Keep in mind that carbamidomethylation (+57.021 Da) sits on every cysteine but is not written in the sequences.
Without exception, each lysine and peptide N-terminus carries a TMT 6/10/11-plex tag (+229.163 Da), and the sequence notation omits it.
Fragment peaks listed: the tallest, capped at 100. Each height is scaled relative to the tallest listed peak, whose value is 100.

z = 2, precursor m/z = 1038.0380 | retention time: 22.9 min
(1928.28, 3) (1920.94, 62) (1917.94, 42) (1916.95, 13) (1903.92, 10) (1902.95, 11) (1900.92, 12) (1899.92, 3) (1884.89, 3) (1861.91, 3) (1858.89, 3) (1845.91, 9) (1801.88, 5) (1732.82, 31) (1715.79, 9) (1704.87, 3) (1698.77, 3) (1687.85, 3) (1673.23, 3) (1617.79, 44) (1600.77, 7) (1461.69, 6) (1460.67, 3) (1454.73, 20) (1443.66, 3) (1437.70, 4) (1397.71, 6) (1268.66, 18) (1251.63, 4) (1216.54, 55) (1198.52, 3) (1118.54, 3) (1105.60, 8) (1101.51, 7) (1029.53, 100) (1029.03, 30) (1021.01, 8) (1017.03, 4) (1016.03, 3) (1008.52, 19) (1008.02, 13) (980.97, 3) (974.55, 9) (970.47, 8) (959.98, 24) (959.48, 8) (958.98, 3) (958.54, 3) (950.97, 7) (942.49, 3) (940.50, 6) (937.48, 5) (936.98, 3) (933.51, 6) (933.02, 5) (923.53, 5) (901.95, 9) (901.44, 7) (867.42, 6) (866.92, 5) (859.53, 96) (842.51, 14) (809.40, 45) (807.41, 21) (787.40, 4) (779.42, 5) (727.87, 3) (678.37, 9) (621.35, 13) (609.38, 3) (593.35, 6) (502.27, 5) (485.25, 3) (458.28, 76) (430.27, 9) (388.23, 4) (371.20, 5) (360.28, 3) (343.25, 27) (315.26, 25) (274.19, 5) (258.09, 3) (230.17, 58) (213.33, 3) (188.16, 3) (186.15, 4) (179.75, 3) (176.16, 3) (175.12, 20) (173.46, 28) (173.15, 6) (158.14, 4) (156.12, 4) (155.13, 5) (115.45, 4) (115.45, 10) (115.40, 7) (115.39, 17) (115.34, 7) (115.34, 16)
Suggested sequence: IDYGEYMDKNNVR
How sure: almost certain, 99%
Elemental formula: C85[13C]8H145N21[15N]2O28S
Monoisotopic mass: 2074.0559 Da
Explained intensity: 65%
Backbone bonds with an ion: 12 of 12
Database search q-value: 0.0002
From protein: Single-stranded DNA-binding protein, mitochondrial (SSBP1, Q04837)
Neutral mass: 2074.061 Da
Assignments:
ion	m/z
y1	175.12
tag ion	230.17
y2	274.19
a1	315.26
b1	343.25
y3-NH3	371.20
y3	388.23
b2	458.28
y4-NH3	485.25
y4	502.27
a3	593.35
b3	621.35
b4	678.37
y10++	727.87
a5	779.42
b9++	787.40
b5	807.41
y11++	809.40
y5-NH3	842.51
y5	859.53
y12++	866.92
y12++ isotope	867.42
b11++	901.44
b11++ isotope	901.95
b12++	950.97
b6	970.47
y6	974.55
parent-H2O++	1029.03
parent-NH3++	1029.53
b7	1101.51
y7	1105.60
b8-H2O	1198.52
b8	1216.54
y8-NH3	1251.63
y8	1268.66
y9	1397.71
y10-NH3	1437.70
y10	1454.73
y11-NH3	1600.77
y11	1617.79
b10	1687.85
y12-NH3	1715.79
y12	1732.82
b11	1801.88

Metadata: The sample was obtained from Homo sapiens. Sample conditions: material: sperm from semen; clinical group: normal. The protease here was trypsin. Mass spectrometer: Orbitrap Fusion. Fragmentation method: HCD.